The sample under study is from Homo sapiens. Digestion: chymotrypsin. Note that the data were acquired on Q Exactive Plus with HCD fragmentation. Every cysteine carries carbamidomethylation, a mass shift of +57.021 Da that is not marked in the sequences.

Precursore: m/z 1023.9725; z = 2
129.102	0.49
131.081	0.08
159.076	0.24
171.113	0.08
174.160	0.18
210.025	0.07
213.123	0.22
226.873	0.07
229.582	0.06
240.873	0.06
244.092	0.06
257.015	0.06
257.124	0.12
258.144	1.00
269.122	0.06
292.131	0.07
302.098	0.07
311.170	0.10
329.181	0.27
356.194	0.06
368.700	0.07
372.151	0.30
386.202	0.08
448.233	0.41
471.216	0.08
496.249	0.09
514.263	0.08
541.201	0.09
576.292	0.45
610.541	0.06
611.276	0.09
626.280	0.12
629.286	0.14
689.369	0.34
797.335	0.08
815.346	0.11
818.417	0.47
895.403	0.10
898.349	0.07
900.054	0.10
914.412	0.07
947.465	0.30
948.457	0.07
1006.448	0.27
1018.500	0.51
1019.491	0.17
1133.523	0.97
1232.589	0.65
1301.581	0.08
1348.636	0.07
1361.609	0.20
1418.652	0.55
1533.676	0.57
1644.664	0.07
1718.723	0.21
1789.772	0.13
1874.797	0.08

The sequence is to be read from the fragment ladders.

The precursor is at m/z 1023.9725, its charge is 2+, and its neutral mass is 2045.930 Da.

y ions: C-terminus first, starting mass water plus a proton (19.018):
y2 292.131: +273.113 = a gap (could be C(+57.02) + L/I, or S + W, in either order)
y3 448.233: +156.102 = R
y4 576.292: +128.059 = Q
y5 689.369: +113.077 = L/I
y6 818.417: +129.048 = E
y7 947.465: +129.048 = E
y8 1018.500: +71.035 = A
y9 1133.523: +115.023 = D
y10 1232.589: +99.066 = V
y? 1418.652: +186.063 = a gap (could be W, or A + D, or E + G, in either order)
y? 1533.676: +115.024 = D
How far from the last y ion to MH+? 513.26 = an unread stretch

b fragments, read from the N-terminus, starting with one proton (1.007):
b2 159.076: +158.069 = a gap (could be A + S, or G + T, in either order)
b3 258.144: +99.068 = V
b4 329.181: +71.037 = A
b5 386.202: +57.021 = G
b6 514.263: +128.061 = Q
b7 629.286: +115.023 = D
b? 815.346: +186.060 = a gap (could be W, or A + D, or E + G, in either order)
b? 914.412: +99.066 = V

These singly charged ions give only part of the sequence: {158.069}VAGQD{186.060}VDAEELQR{273.113}. I and L are not distinguished.

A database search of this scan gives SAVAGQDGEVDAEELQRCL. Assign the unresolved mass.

Gap 158.069 -> SA (158.069)
Gap 186.060 -> GE (186.064)
Gap 273.113 -> C(+57.02)L (273.115)
The peptide's calculated mass is 2045.932 Da.

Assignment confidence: very strong, 99%
Explained peaks: 292.131 -> y2, 448.233 -> y3, 576.292 -> y4, 689.369 -> y5, 818.417 -> y6, 947.465 -> y7, 1018.500 -> y8, 1133.523 -> y9, 1232.589 -> y10, 1418.652 -> y12, 1533.676 -> y13, 895.403 -> y16²⁺, 159.076 -> b2, 258.144 -> b3, 329.181 -> b4, 386.202 -> b5, 514.263 -> b6, 629.286 -> b7, 815.346 -> b9, 914.412 -> b10, 311.170 -> b4-H2O, 496.249 -> b6-H2O, 611.276 -> b7-H2O, 797.335 -> b9-H2O, 131.081 -> a2, 171.113 -> int(AV), 244.092 -> int(QD), 257.124 -> int(AGQ), 302.098 -> int(DGE), 356.194 -> int(VAGQ), 372.151 -> int(AGQD)